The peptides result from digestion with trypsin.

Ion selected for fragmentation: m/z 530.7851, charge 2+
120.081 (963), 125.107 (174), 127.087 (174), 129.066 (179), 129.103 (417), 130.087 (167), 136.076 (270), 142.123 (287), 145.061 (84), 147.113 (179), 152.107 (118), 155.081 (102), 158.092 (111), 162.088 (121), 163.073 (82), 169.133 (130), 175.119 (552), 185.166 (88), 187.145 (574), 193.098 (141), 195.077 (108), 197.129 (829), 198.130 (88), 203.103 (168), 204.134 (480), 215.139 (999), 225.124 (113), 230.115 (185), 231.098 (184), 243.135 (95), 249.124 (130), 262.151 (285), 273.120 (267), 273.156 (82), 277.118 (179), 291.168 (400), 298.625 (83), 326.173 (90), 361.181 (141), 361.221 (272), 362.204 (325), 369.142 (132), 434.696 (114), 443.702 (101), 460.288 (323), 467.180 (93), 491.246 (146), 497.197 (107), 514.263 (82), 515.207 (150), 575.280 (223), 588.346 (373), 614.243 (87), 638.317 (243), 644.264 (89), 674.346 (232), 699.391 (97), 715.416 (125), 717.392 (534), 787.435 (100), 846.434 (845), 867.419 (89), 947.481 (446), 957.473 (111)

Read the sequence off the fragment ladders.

Charge 2+ and m/z 530.7851 put the neutral mass of the precursor at 1059.556 Da.

The y-ion series, read from the C-terminus, with a start of 19.018 (water plus a proton):
y1 175.119: +156.101 = R
y2 262.151: +87.032 = S
y3 361.221: +99.070 = V
y4 460.288: +99.067 = V
y5 588.346: +128.058 = Q
y6 717.392: +129.046 = E
y7 846.434: +129.042 = E
y8 947.481: +101.047 = T
From the end of the y ladder to the whole peptide (MH+): 113.08 = L/I

Match: LTEEQVVSR, calculated mass 1059.556 Da. Note that the steps do not separate L from I.

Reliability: 0.99
Peak identities: {"175.119": "y1", "262.151": "y2", "361.221": "y3", "460.288": "y4", "588.346": "y5", "717.392": "y6", "846.434": "y7", "947.481": "y8", "215.139": "b2", "158.092": "y1-17", "197.129": "b2-18", "326.173": "b3-18", "187.145": "a2", "203.103": "int TE-28", "231.098": "int TE", "198.130": "b2-18 iso1"}